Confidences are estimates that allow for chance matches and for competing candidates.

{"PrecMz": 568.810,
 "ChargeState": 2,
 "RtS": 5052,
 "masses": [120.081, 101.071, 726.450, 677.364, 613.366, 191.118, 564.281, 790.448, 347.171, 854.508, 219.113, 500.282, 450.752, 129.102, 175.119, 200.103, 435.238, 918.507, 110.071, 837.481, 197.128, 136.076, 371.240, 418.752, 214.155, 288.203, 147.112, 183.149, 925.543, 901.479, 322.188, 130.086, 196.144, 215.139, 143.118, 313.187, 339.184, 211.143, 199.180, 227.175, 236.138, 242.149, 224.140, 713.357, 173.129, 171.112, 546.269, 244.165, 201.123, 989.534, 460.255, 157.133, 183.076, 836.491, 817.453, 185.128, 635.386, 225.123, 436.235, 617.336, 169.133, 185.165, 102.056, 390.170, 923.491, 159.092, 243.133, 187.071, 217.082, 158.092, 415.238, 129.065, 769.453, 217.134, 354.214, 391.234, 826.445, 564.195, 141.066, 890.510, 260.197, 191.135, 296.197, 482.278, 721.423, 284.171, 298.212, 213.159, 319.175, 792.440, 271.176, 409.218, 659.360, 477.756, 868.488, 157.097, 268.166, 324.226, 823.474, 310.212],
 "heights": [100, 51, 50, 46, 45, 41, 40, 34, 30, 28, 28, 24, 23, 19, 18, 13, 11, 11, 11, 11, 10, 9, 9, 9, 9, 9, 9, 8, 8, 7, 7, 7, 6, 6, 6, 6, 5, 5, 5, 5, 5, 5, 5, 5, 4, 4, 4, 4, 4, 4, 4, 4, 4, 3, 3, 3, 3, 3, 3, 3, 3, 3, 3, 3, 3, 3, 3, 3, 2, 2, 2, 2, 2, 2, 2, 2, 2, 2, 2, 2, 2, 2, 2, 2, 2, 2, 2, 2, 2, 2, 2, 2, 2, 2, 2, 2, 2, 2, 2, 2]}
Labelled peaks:
175.119 → y1 +R
288.203 → y2 +L
435.238 → y3 +M[Oxidation]
564.281 → y4 +E
677.364 → y5 +L
339.184 → y5++
790.448 → y6 +L
918.507 → y7 +Q
219.113 → b2 +FA
347.171 → b3 +Q
460.255 → b4 +L
158.092 → y1-NH3
271.176 → y2-NH3
371.240 → y3-CH4SO
500.282 → y4-CH4SO
546.269 → y4-H2O
613.366 → y5-CH4SO
726.450 → y6-CH4SO
854.508 → y7-CH4SO
901.479 → y7-NH3
450.752 → y7-H2O++
925.543 → y8-CH4SO
191.118 → a2
319.175 → a3
199.180 → LL-CO internal
200.103 → AQ internal
214.155 → QL-CO internal
215.139 → LE-CO internal
225.123 → LE-H2O internal
227.175 → LL internal
242.149 → QL internal
243.133 → LE internal
313.187 → AQL internal
390.170 → LEM[Oxidation] internal
101.071 → imm(Q)
102.056 → imm(E)
120.081 → imm(F)
Top hit: FAQLLEM[Oxidation]LR
Confidence in the match: 0.99
Measured neutral mass: 1135.605 Da
Order taken from the database: F1-A2

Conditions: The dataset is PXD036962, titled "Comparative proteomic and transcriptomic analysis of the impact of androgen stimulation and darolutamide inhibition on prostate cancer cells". The sample was obtained from Homo sapiens. VCaP cells lysed in 5% SDS, trypsin digestion (S-trap), high-pH reverse phase fractionation into 6 fractions, 2 h nanoLC-MS/MS on Q Exactive Plus, label-free quantification with MaxQuant. Conditions of this sample: strain: VCaP; material: prostate cancer cell line. Digested with trypsin. Spectra were recorded on Q Exactive Plus using HCD fragmentation.